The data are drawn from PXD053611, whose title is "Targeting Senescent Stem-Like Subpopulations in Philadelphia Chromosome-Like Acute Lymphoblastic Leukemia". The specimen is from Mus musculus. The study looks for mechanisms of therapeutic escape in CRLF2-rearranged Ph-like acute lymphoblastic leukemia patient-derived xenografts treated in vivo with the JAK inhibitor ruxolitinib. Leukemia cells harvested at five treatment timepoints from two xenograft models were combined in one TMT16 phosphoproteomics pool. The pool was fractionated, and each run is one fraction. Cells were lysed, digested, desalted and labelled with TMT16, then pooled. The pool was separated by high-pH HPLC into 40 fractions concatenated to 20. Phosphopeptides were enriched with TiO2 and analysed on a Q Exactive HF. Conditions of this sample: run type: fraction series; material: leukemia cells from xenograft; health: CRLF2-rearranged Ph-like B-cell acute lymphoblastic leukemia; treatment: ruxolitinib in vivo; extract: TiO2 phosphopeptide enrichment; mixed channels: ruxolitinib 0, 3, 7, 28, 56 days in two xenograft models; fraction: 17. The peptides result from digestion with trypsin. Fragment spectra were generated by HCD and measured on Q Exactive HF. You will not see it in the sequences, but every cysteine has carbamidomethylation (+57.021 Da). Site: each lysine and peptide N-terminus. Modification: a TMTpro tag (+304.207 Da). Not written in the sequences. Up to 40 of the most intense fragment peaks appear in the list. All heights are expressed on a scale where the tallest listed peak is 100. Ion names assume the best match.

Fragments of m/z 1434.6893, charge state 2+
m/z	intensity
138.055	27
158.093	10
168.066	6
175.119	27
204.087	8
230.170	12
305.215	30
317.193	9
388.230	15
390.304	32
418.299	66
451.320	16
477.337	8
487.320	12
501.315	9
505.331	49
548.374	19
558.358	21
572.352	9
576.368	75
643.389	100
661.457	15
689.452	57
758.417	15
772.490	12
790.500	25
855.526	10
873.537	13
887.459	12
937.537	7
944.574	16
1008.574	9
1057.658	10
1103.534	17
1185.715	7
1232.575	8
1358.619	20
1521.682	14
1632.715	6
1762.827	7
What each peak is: 175.119 -> y1; 317.193 -> y3; 388.230 -> y4; 501.315 -> y5; 572.352 -> y6; 643.389 -> y7; 758.417 -> y8; 887.459 -> y9; 1103.534 -> y11; 1232.575 -> y12; 418.299 -> b1; 505.331 -> b2; 576.368 -> b3; 689.452 -> b4; 790.500 -> b5; 937.537 -> b6; 1008.574 -> b7; 158.093 -> y1-NH3; 1358.619 -> y14-H3PO4; 1521.682 -> y15-H3PO4; 1762.827 -> y17-H3PO4; 487.320 -> b2-H2O; 558.358 -> b3-H2O; 772.490 -> b5-H2O; 873.537 -> b6-CH4SO; 944.574 -> b7-CH4SO; 1057.658 -> b8-CH4SO; 1185.715 -> b9-CH4SO; 390.304 -> a1; 477.337 -> a2; 548.374 -> a3; 661.457 -> a4; 305.215 -> whole tag
Top hit: LSAITM(+15.99)ALQYGS(+79.97)ESEEDAALAAAR (confident, 99%)
PTMs: oxidation on M6 and phosphorylation on S12 | Error: +1.9 ppm | Explained intensity: 90% | From protein: Protein polybromo-1 (Pbrm1, Q8BSQ9) | Taxon: Mus musculus | Stretches of unproven order: L8-S12, S14-E15